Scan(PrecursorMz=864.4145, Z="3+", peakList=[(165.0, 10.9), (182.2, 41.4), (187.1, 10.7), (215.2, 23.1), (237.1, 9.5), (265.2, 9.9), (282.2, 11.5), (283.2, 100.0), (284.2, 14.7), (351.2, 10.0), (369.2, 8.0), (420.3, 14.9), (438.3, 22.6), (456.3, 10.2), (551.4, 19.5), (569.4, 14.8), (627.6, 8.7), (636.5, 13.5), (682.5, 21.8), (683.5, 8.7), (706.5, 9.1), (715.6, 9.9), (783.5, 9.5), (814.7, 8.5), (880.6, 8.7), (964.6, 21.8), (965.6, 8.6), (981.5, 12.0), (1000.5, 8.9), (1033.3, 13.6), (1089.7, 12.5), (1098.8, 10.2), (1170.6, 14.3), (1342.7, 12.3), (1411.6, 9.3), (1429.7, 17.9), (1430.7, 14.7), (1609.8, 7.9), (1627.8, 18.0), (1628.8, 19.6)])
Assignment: SN(deam)SSGNLHMAGLTASPTPPSSSIITY
Est. probability: 50%
Alternative assignments: SNSSGN(deam)LHMAGLTASPTPPSSSIITY [30%]; another sequence or form [20%]
Precursor neutral mass: 2590.222 Da
Fragment assignments under the best match: {"182.2": "y1", "283.2": "y2", "683.5": "y6", "964.6": "y9", "1000.5": "b10", "1170.6": "b12", "636.5": "b13^2", "1342.7": "b14", "1429.7": "b15", "715.6": "b15^2", "1627.8": "b17", "814.7": "b17^2", "1098.8": "b23^2", "265.2": "y2-18", "627.6": "b13-18^2", "1411.6": "b15-18", "706.5": "b15-18^2", "1609.8": "b17-18", "1033.3": "b22-18^2", "1089.7": "b23-18^2", "965.6": "y9 isotope", "1430.7": "b15 isotope", "1628.8": "b17 isotope"}

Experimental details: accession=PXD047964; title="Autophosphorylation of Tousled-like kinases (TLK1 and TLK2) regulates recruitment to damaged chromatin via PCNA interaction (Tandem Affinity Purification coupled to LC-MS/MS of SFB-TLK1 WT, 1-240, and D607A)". The sample derives from Homo sapiens. The study asks how Tousled-like kinases TLK1 and TLK2 are recruited to damaged chromatin and how autophosphorylation regulates this. Tandem affinity purification of SFB-tagged TLK1 wild type, an N-terminal fragment (1-240) and a catalytically inactive mutant (D607A) from transiently transfected HEK293T cells was followed by LC-MS/MS to compare interactors, in technical duplicates. The sample: strain: HEK293T; material: cells; treatment: tandem affinity purification with SFB-TLK1 bait; extract: streptavidin and S-protein affinity purified complexes. Digestion enzyme: trypsin. MS used: Orbitrap Fusion Lumos. Fragments were measured at unit resolution, so match them within 0.5 m/z.